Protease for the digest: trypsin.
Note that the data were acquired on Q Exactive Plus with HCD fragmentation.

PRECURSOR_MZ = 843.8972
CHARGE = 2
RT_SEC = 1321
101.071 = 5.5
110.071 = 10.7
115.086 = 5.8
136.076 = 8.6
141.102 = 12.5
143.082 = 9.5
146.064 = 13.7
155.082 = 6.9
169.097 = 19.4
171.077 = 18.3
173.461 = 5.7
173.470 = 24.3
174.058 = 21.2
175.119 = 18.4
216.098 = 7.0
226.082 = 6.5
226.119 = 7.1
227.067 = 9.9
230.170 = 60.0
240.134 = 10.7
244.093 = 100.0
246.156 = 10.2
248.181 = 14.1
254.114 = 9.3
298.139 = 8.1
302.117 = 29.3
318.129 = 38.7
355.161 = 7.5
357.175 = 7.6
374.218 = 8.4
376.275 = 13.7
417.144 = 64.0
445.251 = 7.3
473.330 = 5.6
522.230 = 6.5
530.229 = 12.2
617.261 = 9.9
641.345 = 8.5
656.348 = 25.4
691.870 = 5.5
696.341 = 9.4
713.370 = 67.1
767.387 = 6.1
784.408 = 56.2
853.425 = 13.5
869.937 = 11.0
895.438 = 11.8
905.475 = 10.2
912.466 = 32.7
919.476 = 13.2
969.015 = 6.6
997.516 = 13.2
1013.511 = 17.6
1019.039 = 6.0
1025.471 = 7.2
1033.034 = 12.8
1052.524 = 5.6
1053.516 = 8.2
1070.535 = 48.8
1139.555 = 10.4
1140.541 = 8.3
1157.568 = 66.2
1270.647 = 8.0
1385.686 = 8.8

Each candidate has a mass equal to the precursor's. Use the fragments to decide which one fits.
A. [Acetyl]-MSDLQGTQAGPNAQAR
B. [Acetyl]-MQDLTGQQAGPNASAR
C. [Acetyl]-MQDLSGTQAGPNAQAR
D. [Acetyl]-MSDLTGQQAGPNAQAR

C, that is, [Acetyl]-MQDLSGTQAGPNAQAR. Looking at matched b and y ions, we get 12 for A, 9 for B, 18 for C and 9 for D.

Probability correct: 0.99
Explained peaks:
  101.071 immonium Q
  146.064 a1
  155.082 internal GP
  174.058 b1
  175.119 y1
  216.098 internal QD-28
  226.119 internal AGP
  244.093 internal QD
  246.156 y2
  302.117 b2
  357.175 internal QDL
  374.218 y3
  417.144 b3
  445.251 y4
  530.229 b4
  617.261 b5
  656.348 y6
  696.341 y7-17
  713.370 y7
  767.387 y8-17
  784.408 y8
  895.438 y9-17
  912.466 y9
  1013.511 y10
  1052.524 y11-18
  1053.516 y11-17
  1070.535 y11
  1139.555 y12-18
  1140.541 y12-17
  1157.568 y12
  1270.647 y13
  1385.686 y14